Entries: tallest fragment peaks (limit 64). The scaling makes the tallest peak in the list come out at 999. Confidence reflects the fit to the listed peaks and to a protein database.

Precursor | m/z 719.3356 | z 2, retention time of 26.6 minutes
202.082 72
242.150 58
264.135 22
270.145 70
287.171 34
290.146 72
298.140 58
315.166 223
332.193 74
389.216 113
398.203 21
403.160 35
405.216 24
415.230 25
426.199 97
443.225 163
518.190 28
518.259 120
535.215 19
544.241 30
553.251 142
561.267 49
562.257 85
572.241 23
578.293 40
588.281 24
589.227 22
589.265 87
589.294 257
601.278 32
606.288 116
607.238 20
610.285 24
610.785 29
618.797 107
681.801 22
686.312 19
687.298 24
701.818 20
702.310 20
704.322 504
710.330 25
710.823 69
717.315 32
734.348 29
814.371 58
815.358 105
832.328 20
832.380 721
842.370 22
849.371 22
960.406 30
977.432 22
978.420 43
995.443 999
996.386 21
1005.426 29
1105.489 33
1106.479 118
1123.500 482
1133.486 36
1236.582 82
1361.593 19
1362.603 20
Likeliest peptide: SNIQYQDAEVDR (0.99)
PTMs: none | Chemical formula: C59H92N18O24 | Mass error: +2.4 ppm | Bond coverage: 9 of 11 | Order not fixed by the main ion series: S1-N2, D11-R12
Fragment matches:
290.15 y2
389.22 y3
518.26 y4
589.29 y5
704.32 y6
832.38 y7
995.44 y8
1123.50 y9
562.26 y9++
1236.58 y10
618.80 y10++
202.08 b2
315.17 b3
443.23 b4
606.29 b5
734.35 b6
849.37 b7
686.31 y6-H2O
687.30 y6-NH3
814.37 y7-H2O
815.36 y7-NH3
977.43 y8-H2O
978.42 y8-NH3
1105.49 y9-H2O
1106.48 y9-NH3
553.25 y9-H2O++
610.29 y10-NH3++
298.14 b3-NH3
426.20 b4-NH3
588.28 b5-H2O
589.27 b5-NH3
717.32 b6-NH3
287.17 a3
415.23 a4
578.29 a5
710.33 precursor-H2O++
710.82 precursor-NH3++
242.15 IQ internal
405.22 IQY internal
535.22 QYQD internal
610.79 y10-NH3++ isotope

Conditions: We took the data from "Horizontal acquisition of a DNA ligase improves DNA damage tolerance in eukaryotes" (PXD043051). Taxonomy: Adineta vaga. Sample conditions: material: whole animal soluble protein extract. Enzymatic digestion was performed using trypsin. The measurements were made on timsTOF Pro.